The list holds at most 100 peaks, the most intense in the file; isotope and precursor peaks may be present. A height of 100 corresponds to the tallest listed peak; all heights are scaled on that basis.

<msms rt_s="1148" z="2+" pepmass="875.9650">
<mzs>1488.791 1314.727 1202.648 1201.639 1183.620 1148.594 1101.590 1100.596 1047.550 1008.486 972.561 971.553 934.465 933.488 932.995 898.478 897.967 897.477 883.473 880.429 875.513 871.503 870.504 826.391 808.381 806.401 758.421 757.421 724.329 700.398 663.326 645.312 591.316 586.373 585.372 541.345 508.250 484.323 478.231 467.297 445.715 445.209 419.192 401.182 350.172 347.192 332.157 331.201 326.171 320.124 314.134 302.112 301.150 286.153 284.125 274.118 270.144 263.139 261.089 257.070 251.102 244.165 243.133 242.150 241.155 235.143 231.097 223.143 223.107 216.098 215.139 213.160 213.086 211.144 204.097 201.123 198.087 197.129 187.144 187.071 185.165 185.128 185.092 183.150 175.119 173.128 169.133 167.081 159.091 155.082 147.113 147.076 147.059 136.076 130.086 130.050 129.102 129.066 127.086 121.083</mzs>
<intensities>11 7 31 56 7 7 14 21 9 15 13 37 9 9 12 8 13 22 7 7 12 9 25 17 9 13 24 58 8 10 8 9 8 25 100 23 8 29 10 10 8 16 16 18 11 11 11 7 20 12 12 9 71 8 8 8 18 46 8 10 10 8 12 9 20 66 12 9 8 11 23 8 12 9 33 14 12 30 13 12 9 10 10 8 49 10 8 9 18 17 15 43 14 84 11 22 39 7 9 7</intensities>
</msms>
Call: VYSSITETIGDTPIVR
Probability: 0.99
Mods: none
Molecular formula: C77H127N19O27
Theoretical neutral mass: 1749.9149 Da
Matched intensity: 43%
Bonds covered: 12 of 15
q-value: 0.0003
Neutral mass: 1749.915 Da
Fragment assignments:
- y1, 175.119
- y4, 484.323
- y5, 585.372
- y6, 700.398
- y7, 757.421
- y8, 870.504
- y9, 971.553
- y10, 1100.596
- y11, 1201.639
- y12, 1314.727
- y14, 1488.791
- b2, 263.139
- b3, 350.172
- y4-NH3, 467.297
- b3-H2O, 332.157
- b4-H2O, 419.192
- a2, 235.143
- internal DTP, 314.134
- Y immonium, 136.076
- y5 13C, 586.373
- y7 13C, 758.421
- y8 13C, 871.503
- y9 13C, 972.561
- y10 13C, 1101.590
- y11 13C, 1202.648

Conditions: Peptides were produced with trypsin as the protease. Acquired on Q Exactive with HCD.